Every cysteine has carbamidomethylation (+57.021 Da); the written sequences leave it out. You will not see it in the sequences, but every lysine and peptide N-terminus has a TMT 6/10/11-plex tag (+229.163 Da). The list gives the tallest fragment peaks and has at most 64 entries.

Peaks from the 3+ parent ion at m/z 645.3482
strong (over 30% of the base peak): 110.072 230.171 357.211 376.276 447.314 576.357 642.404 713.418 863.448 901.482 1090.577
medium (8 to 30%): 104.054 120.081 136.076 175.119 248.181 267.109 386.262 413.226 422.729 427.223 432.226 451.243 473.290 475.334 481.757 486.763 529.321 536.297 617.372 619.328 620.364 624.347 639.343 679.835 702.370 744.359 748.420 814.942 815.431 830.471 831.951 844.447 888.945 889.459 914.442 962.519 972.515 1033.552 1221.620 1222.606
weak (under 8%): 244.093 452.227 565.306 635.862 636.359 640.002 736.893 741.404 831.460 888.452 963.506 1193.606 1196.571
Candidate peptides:
1. GVSFQDVAGMHEAK [0.99]
Modified residues: only the fixed ones
Theoretical neutral mass: 1933.0133 Da
Error: +4.9 ppm
Share of listed intensity explained: 69%
From protein: Mitochondrial inner membrane m-AAA protease component paraplegin (Spg7, Q7TT47)
Protein's organism: Rattus norvegicus
Neutral mass: 1933.023 Da
Order not fixed by the main ion series: G1-V2
Peak annotations: y1+ = 376.276 | y2+ = 447.314 | y3+ = 576.357 | y4+ = 713.418 | y4++ = 357.211 | y5+ = 844.447 | y5++ = 422.729 | y6+ = 901.482 | y6++ = 451.243 | y7+ = 972.515 | y7++ = 486.763 | y8++ = 536.297 | b2+ = 386.262 | b3+ = 473.290 | b4+ = 620.364 | b5+ = 748.420 | b6+ = 863.448 | b7+ = 962.519 | b8+ = 1033.552 | b9+ = 1090.577 | b10+ = 1221.620 | b11++ = 679.835 | b12++ = 744.359 | y13-H2O++ = 815.431 | parent-H2O+++ = 639.343 | int. QD = 244.093 | int. HE = 267.109 | M immonium = 104.054 | H immonium = 110.072 | F immonium = 120.081 | cleaved tag = 230.171

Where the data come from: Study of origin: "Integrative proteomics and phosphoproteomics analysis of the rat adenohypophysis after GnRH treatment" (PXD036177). The sample is from Rattus norvegicus. Enzyme used for proteolysis: trypsin. Fragment spectra were generated by HCD and measured on Q Exactive HF.